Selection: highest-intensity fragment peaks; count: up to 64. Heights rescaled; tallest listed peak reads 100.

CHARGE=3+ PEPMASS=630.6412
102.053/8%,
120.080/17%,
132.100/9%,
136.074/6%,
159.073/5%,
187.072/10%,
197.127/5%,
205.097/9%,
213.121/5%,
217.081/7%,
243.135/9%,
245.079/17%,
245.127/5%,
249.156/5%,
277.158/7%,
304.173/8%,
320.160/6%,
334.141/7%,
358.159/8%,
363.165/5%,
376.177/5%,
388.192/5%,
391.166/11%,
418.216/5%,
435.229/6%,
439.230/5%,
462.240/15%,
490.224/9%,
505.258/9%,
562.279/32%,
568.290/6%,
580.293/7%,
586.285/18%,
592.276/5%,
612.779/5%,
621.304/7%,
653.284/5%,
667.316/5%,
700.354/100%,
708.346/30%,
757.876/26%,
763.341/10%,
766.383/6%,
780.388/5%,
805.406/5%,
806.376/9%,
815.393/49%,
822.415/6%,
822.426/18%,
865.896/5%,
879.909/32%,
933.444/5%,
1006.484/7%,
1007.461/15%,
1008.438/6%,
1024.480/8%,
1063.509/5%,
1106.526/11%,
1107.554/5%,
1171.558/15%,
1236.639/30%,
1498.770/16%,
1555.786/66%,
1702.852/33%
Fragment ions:
132.10,y1 +L
376.18,y3 +DE
621.30,y11^2
363.17,b3 +KSM[Oxidation]
592.28,b6 +AAS
763.34,b8 +GN
933.44,b10 +LG
1171.56,b12 +HT
586.29,b12^2
708.35,b14^2 +PF
757.88,b15^2 +V
815.39,b16^2 +D
879.91,b17^2 +E
243.14,y2-H2O
358.16,y3-H2O
1107.55,b12-CH4SO
806.38,b16-H2O^2
120.08,immonium F
Potential peptides:
* KSM[Oxidation]AASGNLGHTPFVDEL	99%
Formula: C81H128N22O28S | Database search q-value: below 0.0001 | Observed mass: 1888.902 Da

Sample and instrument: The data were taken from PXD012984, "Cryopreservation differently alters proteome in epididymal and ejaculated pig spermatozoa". Origin (species): Sus scrofa domesticus. Recorded for this sample: material: spermatozoa. The protein sample was treated with trypsin for digestion. Spectrometer: TripleTOF 5600.